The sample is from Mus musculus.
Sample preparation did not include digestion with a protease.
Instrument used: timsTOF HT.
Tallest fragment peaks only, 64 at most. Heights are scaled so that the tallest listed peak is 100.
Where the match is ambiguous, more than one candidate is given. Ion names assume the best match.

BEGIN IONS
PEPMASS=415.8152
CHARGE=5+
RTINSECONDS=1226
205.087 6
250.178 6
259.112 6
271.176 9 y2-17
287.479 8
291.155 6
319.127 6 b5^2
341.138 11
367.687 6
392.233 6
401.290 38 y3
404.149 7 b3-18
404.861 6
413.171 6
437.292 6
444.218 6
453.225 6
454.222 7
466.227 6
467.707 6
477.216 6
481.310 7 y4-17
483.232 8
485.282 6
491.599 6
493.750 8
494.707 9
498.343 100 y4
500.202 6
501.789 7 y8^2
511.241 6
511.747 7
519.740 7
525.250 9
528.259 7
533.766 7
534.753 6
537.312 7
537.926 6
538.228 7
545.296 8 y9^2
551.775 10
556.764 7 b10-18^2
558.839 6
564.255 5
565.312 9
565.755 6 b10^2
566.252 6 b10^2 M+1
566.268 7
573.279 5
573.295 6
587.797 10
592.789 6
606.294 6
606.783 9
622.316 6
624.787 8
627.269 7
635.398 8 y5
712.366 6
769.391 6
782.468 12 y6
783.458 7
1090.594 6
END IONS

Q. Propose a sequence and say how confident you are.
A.
1. M[Oxidation]HHQSVLHSGYFHPLLR (98%)

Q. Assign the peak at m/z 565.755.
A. The signal at m/z 565.755 is annotated b10^2: the first 10 residues (MHHQSVLHSG), charge 2+.